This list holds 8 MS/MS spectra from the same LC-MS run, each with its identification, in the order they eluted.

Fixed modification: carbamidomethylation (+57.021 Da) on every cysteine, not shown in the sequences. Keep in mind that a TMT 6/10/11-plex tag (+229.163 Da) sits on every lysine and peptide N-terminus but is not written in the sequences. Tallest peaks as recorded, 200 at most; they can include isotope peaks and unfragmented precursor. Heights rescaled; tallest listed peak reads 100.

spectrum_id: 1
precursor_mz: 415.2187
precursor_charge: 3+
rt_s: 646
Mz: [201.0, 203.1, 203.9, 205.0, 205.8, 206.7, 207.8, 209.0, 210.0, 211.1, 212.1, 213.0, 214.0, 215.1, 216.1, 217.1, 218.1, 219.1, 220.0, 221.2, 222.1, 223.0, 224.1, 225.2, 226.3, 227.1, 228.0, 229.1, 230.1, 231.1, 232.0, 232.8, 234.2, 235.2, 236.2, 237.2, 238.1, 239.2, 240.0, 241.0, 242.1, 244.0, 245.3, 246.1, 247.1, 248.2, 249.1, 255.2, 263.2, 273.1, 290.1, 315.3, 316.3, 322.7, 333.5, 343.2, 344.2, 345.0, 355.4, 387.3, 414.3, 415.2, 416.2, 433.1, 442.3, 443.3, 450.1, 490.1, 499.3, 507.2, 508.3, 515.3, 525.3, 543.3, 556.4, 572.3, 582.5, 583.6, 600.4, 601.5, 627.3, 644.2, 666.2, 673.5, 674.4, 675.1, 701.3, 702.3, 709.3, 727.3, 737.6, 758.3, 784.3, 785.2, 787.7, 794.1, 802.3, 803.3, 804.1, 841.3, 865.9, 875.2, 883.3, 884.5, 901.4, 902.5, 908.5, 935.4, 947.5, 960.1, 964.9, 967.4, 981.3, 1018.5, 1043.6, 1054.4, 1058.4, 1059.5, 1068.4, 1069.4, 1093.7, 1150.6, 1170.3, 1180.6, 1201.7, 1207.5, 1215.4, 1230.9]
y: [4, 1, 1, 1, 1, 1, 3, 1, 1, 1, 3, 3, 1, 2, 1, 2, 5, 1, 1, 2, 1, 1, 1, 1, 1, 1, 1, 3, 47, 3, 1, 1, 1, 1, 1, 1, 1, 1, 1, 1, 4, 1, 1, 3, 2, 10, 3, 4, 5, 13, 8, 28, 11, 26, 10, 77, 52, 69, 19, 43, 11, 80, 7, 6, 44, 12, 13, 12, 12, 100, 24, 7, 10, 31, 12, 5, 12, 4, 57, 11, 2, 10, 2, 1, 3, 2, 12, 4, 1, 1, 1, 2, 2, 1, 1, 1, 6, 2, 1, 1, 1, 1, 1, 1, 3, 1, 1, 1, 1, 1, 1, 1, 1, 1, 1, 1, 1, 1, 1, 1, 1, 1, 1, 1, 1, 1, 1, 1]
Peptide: LVTGHGCDR (99%)
Calculated mass: 1242.6342 Da
Matched intensity: 51%
Cleavages seen: 7 of 8
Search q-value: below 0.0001
Identified fragments: 273.1 = y2-NH3; 290.1 = y2; 315.3 = a1; 322.7 = y5++; 343.2 = b1; 433.1 = y3-NH3; 442.3 = b2; 443.3 = b2 isotope; 450.1 = y3; 490.1 = y4-NH3; 507.2 = y4; 508.3 = y4 isotope; 515.3 = a3; 525.3 = b3-H2O; 543.3 = b3; 600.4 = b4; 601.5 = b4 isotope; 627.3 = y5-NH3; 644.2 = y5; 701.3 = y6; 702.3 = y6 isotope; 784.3 = y7-H2O; 785.2 = y7-H2O isotope; 802.3 = y7; 803.3 = y7 isotope; 901.4 = y8; 902.5 = y8 isotope

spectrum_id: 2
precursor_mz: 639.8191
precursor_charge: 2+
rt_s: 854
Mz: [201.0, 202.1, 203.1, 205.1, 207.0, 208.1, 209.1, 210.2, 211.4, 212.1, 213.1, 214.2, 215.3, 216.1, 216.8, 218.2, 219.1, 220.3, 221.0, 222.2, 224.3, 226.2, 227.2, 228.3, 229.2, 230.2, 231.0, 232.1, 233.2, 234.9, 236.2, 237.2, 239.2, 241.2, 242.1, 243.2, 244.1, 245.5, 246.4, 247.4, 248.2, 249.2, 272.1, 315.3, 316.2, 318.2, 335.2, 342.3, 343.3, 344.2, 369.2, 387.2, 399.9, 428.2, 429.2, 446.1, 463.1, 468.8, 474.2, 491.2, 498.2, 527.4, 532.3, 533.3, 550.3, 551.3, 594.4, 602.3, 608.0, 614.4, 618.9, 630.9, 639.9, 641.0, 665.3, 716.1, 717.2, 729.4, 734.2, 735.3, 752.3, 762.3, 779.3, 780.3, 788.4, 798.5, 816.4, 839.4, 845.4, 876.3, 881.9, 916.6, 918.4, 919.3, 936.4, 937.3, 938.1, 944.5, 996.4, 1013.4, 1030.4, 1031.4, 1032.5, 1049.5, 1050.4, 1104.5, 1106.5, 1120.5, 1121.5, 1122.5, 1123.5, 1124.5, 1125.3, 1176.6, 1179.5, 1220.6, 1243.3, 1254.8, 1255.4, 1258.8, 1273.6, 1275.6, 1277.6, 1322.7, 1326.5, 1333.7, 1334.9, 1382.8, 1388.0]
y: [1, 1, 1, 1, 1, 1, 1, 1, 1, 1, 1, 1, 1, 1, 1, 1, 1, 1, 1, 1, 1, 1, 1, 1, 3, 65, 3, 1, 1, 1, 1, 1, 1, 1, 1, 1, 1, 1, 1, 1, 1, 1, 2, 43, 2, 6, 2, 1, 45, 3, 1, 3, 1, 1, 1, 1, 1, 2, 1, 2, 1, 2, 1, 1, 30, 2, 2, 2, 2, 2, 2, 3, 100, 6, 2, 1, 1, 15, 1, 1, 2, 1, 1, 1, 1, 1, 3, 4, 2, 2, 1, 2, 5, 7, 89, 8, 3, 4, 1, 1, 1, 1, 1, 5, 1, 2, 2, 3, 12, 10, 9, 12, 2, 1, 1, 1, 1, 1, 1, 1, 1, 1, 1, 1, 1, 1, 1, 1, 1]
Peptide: IPSSDSQCR (99%)
Calculated mass: 1277.6237 Da
Matched intensity: 47%
Cleavages seen: 8 of 8
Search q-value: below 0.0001
Identified fragments: 315.3 = a1; 318.2 = y2-NH3; 343.3 = b1; 468.8 = y8++; 527.4 = b3; 550.3 = y4; 551.3 = y4 isotope; 614.4 = b4; 630.9 = prec-H2O++; 729.4 = b5; 752.3 = y6; 816.4 = b6; 839.4 = y7; 916.6 = a7; 918.4 = y8-H2O; 936.4 = y8; 937.3 = y8 isotope; 944.5 = b7; 1104.5 = b8

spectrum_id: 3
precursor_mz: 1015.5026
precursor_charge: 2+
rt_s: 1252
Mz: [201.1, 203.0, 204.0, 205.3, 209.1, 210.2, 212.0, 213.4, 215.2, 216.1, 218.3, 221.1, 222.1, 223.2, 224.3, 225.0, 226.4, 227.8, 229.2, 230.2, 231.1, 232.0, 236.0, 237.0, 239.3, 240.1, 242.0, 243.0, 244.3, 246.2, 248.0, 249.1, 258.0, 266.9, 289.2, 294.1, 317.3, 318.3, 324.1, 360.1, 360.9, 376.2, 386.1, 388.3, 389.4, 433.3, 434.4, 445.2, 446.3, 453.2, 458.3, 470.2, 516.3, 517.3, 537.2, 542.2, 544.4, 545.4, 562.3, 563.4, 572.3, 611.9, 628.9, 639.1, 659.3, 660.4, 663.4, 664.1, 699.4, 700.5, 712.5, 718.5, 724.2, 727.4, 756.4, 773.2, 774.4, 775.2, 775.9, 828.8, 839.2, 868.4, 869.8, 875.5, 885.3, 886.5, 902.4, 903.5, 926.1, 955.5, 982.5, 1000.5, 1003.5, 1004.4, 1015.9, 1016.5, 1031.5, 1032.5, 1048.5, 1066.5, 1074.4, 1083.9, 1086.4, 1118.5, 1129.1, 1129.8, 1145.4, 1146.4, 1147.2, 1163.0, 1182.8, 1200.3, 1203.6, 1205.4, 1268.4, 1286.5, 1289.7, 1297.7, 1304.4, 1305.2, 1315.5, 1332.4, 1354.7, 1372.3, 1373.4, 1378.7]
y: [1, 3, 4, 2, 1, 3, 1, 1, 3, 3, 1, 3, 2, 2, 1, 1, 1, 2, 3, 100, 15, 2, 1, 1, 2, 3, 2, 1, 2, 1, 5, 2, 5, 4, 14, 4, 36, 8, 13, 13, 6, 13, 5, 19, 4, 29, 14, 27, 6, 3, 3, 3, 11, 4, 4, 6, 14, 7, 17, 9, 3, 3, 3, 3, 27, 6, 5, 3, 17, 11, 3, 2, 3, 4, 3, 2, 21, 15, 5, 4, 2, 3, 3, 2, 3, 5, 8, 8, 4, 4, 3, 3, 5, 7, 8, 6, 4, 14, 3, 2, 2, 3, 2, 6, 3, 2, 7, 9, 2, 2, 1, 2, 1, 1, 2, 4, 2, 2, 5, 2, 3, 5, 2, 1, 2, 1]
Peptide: SAGVDDQENWHEGK (99%)
Calculated mass: 2028.9907 Da
Matched intensity: 38%
Cleavages seen: 12 of 13
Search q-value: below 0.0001
Identified fragments: 289.2 = a1; 317.3 = b1; 360.1 = a2; 376.2 = y1; 388.3 = b2; 389.4 = b2 isotope; 433.3 = y2; 445.2 = b3; 446.3 = b3 isotope; 516.3 = a4; 544.4 = b4; 562.3 = y3; 659.3 = b5; 660.4 = b5 isotope; 699.4 = y4; 756.4 = b6-H2O; 774.4 = b6; 868.4 = y5-NH3; 902.4 = b7; 982.5 = y6-NH3; 1003.5 = a8; 1031.5 = b8

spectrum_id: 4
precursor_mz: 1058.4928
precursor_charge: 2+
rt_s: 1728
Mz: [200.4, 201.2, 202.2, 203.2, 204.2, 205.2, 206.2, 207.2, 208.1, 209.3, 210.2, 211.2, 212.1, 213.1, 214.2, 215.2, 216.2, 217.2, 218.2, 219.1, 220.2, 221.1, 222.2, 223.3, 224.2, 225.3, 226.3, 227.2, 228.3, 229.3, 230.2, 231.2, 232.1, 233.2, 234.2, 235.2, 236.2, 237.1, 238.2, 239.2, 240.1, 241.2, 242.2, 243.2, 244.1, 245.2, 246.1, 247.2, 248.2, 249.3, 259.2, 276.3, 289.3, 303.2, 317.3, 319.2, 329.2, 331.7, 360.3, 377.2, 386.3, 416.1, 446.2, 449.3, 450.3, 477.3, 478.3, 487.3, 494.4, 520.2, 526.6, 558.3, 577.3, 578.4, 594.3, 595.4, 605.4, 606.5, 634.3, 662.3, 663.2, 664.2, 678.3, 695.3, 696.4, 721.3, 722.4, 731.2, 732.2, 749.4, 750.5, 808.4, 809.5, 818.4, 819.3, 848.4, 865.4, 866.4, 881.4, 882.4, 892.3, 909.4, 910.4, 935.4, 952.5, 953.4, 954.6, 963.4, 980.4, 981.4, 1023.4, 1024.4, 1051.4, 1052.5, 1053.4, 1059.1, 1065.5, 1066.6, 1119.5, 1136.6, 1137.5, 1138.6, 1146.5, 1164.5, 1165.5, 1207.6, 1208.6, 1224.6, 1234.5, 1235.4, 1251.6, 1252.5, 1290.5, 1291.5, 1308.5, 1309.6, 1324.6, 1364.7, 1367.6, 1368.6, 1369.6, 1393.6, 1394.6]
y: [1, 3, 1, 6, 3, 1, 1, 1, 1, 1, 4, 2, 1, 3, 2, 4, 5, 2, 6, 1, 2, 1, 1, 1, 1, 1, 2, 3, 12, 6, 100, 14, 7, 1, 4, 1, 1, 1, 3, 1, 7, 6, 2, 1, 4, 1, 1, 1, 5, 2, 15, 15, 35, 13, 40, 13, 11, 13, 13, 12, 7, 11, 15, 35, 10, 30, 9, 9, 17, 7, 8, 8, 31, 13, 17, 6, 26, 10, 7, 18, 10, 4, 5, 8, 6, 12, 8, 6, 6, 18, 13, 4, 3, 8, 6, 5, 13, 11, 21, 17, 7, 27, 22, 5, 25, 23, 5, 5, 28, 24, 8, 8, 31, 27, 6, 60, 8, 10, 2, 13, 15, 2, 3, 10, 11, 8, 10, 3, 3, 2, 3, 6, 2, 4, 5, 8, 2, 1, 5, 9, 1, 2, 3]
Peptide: SCQGSCAALSGLTGCTTR (99%)
Calculated mass: 2114.9710 Da
Matched intensity: 46%
Cleavages seen: 15 of 17
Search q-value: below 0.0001
Identified fragments: 259.2 = y2-NH3; 276.3 = y2; 289.3 = a1; 317.3 = b1; 360.3 = y3-NH3; 377.2 = y3; 449.3 = a2; 477.3 = b2; 478.3 = b2 isotope; 520.2 = y4-NH3; 577.3 = a3; 594.3 = y5; 595.4 = y5 isotope; 605.4 = b3; 606.5 = b3 isotope; 634.3 = a4; 662.3 = b4; 663.2 = b4 isotope; 678.3 = y6-NH3; 695.3 = y6; 721.3 = a5; 732.2 = b5-NH3; 749.4 = b5; 808.4 = y7; 848.4 = y8-NH3; 865.4 = y8; 881.4 = a6; 892.3 = b6-NH3; 909.4 = b6; 935.4 = y9-NH3; 952.5 = y9 or a7; 963.4 = b7-NH3; 980.4 = b7; 1023.4 = a8; 1051.4 = b8; 1065.5 = y10; 1119.5 = y11-NH3; 1136.6 = y11; 1146.5 = b9-H2O; 1164.5 = b9; 1207.6 = y12; 1234.5 = b10-NH3; 1235.4 = b10-NH3 isotope; 1251.6 = b10; 1290.5 = b11-H2O; 1291.5 = b11-NH3; 1308.5 = b11; 1367.6 = y13

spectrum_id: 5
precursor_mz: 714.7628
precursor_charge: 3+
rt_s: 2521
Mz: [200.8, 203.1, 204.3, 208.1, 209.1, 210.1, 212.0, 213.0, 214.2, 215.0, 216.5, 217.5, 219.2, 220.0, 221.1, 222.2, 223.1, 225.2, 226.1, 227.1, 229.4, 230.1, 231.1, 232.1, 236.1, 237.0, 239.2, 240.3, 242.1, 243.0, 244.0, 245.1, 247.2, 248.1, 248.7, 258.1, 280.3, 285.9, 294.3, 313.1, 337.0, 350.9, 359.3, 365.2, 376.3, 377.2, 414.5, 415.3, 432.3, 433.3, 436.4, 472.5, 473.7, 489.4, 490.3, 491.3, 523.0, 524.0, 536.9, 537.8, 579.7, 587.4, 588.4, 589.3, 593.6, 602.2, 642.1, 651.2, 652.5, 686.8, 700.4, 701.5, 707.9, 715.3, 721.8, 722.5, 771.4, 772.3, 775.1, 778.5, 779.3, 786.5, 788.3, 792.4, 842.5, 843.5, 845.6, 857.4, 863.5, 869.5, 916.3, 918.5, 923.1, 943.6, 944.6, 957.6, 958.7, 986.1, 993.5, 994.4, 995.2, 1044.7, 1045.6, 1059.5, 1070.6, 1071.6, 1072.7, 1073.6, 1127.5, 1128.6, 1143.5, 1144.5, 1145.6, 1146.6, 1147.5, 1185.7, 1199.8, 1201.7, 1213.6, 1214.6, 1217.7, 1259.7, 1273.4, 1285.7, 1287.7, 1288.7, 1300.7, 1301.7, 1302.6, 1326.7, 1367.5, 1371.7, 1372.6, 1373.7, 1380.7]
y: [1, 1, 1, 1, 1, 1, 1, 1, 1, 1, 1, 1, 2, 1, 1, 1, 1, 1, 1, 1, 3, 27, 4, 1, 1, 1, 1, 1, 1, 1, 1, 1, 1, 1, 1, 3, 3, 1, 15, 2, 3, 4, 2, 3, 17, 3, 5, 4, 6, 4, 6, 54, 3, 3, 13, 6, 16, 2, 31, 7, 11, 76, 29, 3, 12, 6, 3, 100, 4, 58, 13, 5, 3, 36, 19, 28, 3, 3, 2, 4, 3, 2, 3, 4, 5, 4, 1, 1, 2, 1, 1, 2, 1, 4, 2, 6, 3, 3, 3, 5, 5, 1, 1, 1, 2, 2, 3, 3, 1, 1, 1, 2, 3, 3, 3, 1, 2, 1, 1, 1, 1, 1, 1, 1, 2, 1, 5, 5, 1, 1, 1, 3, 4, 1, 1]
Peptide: KLQDEIDAALPNK (99%)
Calculated mass: 2141.2665 Da
Matched intensity: 56%
Cleavages seen: 8 of 12
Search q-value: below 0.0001
Identified fragments: 294.3 = b1++ or y3++; 376.3 = y1; 377.2 = y1 isotope; 472.5 = b4++; 490.3 = y2; 536.9 = b5++; 587.4 = y3 or b1; 593.6 = b6++; 651.2 = b7++; 686.8 = b8++; 700.4 = y4; 701.5 = y4 isotope; 721.8 = y11++ or b9++; 771.4 = y5; 842.5 = y6; 943.6 = b4; 944.6 = b4 isotope; 957.6 = y7; 958.7 = y7 isotope; 1072.7 = b5; 1199.8 = y9; 1300.7 = b7; 1371.7 = b8

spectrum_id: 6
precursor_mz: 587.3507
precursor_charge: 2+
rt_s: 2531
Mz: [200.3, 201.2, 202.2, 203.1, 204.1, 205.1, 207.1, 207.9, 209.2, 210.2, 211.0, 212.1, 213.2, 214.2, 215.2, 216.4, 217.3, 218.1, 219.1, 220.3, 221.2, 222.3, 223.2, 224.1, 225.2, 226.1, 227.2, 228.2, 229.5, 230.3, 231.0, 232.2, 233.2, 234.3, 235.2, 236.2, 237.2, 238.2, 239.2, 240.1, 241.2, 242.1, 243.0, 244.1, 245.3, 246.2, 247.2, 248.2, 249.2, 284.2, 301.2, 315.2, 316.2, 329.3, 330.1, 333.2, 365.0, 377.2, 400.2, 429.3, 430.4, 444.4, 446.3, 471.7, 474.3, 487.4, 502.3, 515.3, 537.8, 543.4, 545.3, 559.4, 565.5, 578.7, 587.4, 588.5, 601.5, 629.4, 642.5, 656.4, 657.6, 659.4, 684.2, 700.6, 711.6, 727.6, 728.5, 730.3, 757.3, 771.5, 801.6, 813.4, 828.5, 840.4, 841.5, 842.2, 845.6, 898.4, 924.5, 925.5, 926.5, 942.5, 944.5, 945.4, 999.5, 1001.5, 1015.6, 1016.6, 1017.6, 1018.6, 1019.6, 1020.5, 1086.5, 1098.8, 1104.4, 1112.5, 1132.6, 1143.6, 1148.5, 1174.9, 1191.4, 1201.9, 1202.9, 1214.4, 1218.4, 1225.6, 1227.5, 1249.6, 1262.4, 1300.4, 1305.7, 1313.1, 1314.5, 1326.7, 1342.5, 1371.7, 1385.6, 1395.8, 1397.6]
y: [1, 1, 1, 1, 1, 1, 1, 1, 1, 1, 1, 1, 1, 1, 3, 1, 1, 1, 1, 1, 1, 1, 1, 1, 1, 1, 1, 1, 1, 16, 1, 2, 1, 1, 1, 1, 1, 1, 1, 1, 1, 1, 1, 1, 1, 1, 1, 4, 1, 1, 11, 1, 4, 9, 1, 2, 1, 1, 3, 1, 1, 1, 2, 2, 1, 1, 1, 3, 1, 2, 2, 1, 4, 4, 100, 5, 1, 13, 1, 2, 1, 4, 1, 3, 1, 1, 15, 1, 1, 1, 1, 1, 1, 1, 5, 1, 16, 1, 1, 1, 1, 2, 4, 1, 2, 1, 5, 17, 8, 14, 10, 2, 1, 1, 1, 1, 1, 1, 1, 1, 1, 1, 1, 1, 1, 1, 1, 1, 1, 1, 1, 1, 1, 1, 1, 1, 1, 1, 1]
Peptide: VWNVITGR (99%)
Calculated mass: 1172.6869 Da
Matched intensity: 30%
Cleavages seen: 7 of 7
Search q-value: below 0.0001
Identified fragments: 214.2 = y2-H2O; 232.2 = y2; 301.2 = a1; 315.2 = y3-H2O; 316.2 = y3-NH3; 329.3 = b1; 333.2 = y3; 429.3 = y4-NH3; 446.3 = y4; 487.4 = a2; 515.3 = b2; 545.3 = y5; 601.5 = a3; 629.4 = b3; 642.5 = y6-NH3; 659.4 = y6; 728.5 = b4; 828.5 = y7-NH3; 841.5 = b5; 845.6 = y7; 924.5 = b6-H2O; 925.5 = b6-NH3; 942.5 = b6; 999.5 = b7

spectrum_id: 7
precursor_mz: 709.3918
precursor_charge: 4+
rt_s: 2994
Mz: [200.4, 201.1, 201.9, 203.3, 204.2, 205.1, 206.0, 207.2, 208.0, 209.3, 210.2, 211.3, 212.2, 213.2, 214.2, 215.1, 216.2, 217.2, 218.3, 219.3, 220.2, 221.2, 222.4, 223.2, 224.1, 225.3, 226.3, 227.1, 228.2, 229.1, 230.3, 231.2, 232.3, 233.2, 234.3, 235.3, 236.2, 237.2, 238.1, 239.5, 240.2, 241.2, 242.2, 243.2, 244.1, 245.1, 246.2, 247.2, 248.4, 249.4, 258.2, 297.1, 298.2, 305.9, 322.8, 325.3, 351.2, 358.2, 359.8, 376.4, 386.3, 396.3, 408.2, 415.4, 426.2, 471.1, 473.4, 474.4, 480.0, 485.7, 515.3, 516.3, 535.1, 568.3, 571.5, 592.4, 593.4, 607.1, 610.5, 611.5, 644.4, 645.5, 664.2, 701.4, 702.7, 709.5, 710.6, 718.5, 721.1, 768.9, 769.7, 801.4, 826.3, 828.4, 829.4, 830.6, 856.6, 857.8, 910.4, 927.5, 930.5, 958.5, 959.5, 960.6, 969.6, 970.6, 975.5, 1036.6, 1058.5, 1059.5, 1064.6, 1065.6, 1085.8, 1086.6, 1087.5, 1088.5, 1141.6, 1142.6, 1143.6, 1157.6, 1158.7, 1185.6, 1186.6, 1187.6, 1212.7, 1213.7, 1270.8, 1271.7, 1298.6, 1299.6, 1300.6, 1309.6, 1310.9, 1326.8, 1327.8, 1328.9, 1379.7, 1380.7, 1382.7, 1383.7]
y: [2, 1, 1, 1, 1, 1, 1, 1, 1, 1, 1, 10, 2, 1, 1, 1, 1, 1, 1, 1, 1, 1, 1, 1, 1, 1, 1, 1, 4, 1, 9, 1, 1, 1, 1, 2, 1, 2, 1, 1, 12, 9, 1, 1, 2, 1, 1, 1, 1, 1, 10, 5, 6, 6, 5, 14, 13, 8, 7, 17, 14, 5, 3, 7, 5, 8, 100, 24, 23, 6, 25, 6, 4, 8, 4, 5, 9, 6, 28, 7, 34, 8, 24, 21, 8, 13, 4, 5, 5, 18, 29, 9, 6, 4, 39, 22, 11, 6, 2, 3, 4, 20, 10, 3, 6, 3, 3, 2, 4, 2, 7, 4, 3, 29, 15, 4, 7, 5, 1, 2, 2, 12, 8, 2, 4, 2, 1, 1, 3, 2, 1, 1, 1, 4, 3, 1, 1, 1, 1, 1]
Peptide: GVEEGQEQVIPINAGDLFVHPK (99%)
Calculated mass: 2833.5380 Da
Matched intensity: 62%
Cleavages seen: 17 of 21
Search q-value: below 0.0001
Identified fragments: 237.2 = y2++; 258.2 = b3++; 305.9 = y3++; 351.2 = b5++; 376.4 = y1; 386.3 = b2; 473.4 = y2; 474.4 = y2 isotope; 515.3 = b3; 516.3 = b3 isotope; 571.5 = y8++; 592.4 = y3-H2O; 593.4 = y3-NH3 or b9++; 610.5 = y3; 611.5 = y3 isotope; 644.4 = b4; 645.5 = b4 isotope; 701.4 = b5; 768.9 = y12++; 801.4 = a6; 829.4 = b6; 830.6 = b6 isotope; 856.6 = y5; 958.5 = b7; 959.5 = b7 isotope; 969.6 = y6; 970.6 = y6 isotope; 1086.6 = b8; 1087.5 = b8 isotope; 1141.6 = y8; 1142.6 = y8 isotope; 1185.6 = b9; 1186.6 = b9 isotope; 1212.7 = y9; 1213.7 = y9 isotope; 1298.6 = b10; 1299.6 = b10 isotope; 1326.8 = y10; 1327.8 = y10 isotope

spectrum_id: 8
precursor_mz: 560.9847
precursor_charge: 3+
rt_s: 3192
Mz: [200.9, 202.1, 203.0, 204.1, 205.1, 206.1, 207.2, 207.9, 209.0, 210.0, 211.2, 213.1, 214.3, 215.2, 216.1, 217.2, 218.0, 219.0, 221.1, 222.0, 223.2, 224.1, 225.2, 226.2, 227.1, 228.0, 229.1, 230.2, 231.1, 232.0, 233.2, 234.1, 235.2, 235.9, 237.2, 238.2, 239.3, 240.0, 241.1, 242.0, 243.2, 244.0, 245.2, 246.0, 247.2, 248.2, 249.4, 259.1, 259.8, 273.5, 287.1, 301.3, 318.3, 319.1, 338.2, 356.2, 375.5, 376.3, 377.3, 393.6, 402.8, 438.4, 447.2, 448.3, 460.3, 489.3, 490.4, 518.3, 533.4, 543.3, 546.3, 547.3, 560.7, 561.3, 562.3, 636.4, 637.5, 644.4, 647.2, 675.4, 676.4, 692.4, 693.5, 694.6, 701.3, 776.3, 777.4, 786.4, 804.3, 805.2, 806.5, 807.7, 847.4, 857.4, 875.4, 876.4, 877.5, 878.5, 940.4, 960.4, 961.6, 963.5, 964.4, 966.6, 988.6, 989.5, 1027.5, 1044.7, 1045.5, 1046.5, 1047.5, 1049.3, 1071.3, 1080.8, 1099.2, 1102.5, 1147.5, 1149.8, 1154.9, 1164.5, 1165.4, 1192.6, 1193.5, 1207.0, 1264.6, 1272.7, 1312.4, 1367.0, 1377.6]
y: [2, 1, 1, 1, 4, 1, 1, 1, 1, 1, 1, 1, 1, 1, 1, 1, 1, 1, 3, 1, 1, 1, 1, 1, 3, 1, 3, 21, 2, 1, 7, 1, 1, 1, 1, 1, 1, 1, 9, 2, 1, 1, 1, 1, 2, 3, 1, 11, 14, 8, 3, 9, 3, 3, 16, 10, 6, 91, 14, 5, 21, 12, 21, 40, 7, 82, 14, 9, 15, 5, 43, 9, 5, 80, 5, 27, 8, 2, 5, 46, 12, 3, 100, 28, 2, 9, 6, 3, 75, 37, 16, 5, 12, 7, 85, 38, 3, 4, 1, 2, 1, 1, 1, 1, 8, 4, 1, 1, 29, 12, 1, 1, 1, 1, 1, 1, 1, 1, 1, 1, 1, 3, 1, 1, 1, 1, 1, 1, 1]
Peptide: GCVEEALGFLK (99%)
Calculated mass: 1679.9322 Da
Matched intensity: 70%
Cleavages seen: 10 of 10
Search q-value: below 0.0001
Identified fragments: 287.1 = b1; 338.2 = b4++ or y4-H2O++; 376.3 = y1; 377.3 = y1 isotope; 393.6 = b5-H2O++; 402.8 = b5++; 438.4 = b6++; 447.2 = b2; 489.3 = y2; 490.4 = y2 isotope; 518.3 = a3; 546.3 = b3; 547.3 = b3 isotope; 636.4 = y3; 637.5 = y3 isotope; 644.4 = b10-H2O++; 675.4 = b4; 693.5 = y4; 694.6 = y4 isotope; 786.4 = b5-H2O; 804.3 = b5; 805.2 = b5 isotope; 806.5 = y5; 847.4 = a6; 857.4 = b6-H2O; 875.4 = b6; 876.4 = b6 isotope; 988.6 = b7 or y7-H2O; 1045.5 = b8; 1046.5 = b8 isotope; 1192.6 = b9; 1193.5 = b9 isotope

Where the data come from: The sample derives from Mus musculus. Protein reduced, alkylated, chloroform/methanol extracted, trypsin digested, TMT 10-plex labelled and pooled; high-pH reversed-phase fractionation into 18 super-fractions; nanoLC C18 on Orbitrap Eclipse with SPS-MS3 reporter quantification. The digest was prepared with trypsin. Acquisition was done on Orbitrap Eclipse. MS2 resolution: low (0.5 m/z tolerance).